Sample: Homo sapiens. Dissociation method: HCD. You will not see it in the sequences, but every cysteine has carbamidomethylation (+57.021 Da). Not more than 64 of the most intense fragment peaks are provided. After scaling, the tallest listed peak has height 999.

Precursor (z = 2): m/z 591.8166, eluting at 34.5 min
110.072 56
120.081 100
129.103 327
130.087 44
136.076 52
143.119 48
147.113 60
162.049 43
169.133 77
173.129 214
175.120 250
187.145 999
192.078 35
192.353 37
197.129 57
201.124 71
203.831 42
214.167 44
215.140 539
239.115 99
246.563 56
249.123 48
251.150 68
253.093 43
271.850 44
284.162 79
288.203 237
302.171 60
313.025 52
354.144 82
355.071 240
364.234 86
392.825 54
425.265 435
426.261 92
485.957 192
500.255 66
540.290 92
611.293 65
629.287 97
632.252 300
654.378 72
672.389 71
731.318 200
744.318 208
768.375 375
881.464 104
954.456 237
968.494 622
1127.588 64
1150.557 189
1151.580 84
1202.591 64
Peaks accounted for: 175.120 y1+, 288.203 y2+, 425.265 y3+, 540.290 y4+, 768.375 y6+, 881.464 y7+, 968.494 y8+, 215.140 b2+, 302.171 b3+, 197.129 b2-H2O+, 284.162 b3-H2O+, 187.145 a2+, 173.129 int LS-CO, 201.124 int LS, 251.150 int HL, 253.093 int N[Deamidated]H, 110.072 imm(H)
Ranking: {"TLSLNNN[Deamidated]HLR": "almost certain"}
Chemical formula: C49H83N17O17
Theoretical neutral mass: 1181.6153 Da
Precursor error: +2.8 ppm
Explained intensity: 54%
Cleavages seen: 7 of 9
Protein: Leucine-rich repeat-containing protein 57 (LRRC57, Q8N9N7)
Position in protein: 89-98
Organism: Homo sapiens
Measured neutral mass: 1181.619 Da